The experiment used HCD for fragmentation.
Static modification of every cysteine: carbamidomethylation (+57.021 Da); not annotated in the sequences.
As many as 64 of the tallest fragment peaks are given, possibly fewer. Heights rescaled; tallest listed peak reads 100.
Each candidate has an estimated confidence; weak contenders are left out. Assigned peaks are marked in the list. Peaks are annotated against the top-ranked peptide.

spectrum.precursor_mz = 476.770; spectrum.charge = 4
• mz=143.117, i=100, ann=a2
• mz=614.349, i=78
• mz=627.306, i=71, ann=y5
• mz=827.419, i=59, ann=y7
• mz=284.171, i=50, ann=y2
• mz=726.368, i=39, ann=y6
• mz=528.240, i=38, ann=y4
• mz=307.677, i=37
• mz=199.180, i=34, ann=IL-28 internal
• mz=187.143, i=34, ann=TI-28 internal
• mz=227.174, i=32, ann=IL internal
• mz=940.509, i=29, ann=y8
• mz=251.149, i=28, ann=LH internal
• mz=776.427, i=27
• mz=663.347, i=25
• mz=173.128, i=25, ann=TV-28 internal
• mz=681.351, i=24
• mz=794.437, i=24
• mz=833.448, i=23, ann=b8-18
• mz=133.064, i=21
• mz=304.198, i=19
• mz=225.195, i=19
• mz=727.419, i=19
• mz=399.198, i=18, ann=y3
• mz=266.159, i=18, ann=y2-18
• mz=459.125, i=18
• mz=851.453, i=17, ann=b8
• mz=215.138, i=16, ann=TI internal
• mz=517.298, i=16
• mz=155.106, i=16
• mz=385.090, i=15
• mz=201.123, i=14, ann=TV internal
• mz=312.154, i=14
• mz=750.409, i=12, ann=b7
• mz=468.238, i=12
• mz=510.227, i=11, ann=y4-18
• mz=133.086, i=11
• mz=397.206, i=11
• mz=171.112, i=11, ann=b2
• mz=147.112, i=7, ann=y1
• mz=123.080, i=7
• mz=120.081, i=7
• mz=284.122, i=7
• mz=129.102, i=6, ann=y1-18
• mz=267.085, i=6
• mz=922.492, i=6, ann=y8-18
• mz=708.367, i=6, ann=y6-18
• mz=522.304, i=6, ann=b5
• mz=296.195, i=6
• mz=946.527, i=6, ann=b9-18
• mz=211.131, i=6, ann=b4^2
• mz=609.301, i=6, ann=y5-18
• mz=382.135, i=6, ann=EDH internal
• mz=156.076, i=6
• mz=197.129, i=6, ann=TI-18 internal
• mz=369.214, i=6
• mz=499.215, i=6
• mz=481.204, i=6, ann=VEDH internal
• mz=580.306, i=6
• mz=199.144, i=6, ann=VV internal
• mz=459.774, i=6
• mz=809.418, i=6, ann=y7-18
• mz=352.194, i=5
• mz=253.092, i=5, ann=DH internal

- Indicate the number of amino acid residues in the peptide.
  Residues: 17.

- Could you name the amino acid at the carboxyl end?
  Lysine [K].

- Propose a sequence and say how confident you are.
  GILHTIDTILTVVEDHK, 90%